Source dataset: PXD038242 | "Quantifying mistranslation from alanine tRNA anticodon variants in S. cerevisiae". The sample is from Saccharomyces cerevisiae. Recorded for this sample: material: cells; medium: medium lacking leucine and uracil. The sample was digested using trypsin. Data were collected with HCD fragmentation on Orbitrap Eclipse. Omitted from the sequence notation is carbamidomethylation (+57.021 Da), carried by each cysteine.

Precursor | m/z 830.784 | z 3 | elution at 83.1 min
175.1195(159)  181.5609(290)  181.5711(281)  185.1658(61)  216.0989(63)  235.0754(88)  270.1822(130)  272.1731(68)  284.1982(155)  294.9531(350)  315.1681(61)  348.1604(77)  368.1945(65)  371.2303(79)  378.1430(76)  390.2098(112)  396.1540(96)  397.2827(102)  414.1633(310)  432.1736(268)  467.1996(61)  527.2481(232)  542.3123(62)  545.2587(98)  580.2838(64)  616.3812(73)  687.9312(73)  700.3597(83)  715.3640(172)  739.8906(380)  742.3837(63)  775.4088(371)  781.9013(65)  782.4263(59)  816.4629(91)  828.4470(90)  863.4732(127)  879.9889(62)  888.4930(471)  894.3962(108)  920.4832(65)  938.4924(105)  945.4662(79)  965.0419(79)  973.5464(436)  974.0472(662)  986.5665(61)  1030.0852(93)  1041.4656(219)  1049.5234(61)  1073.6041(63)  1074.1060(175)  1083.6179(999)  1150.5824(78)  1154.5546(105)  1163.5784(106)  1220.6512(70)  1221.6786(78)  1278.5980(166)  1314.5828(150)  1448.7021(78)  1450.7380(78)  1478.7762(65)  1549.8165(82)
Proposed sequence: (ac)-STNSIK(ac)LLAGNSHPGLAELISQR [firm]
Molecular formula: C107H180N32O36 | Calculated mass: 2489.3238 Da | Bond coverage: 13 of 22 | Taxon: Saccharomyces cerevisiae | Measured neutral mass: 2489.330 Da | Order not shown by the fragments: S1-N3, G10-H13, G15-L16, A17-E18, S21-Q22
Interpreted peaks:
1083.6179	y(10)
974.0472	y(18) 2+ iso1
888.4930	y(17) 2+
973.5464	y(18) 2+
739.8906	y(14) 2+
775.4088	y(15) 2+
414.1633	b(4)-H2O
432.1736	b(4)
527.2481	b(5)-H2O
715.3640	b(6)
175.1195	y(1)
284.1982	internal IK(ac)
390.2098	y(3)
397.2827	internal IK(ac)L
545.2587	b(5)
1030.0852	y(19) 2+
816.4629	y(7)
828.4470	b(7)
1549.8165	y(15)
965.0419	y(18)-NH3 2+
371.2303	internal SIK(ac)
616.3812	y(5)
1478.7762	y(14)
216.0989	internal TN
1073.6041	y(20) 2+
542.3123	y(10) 2+
315.1681	internal NSI
986.5665	y(9)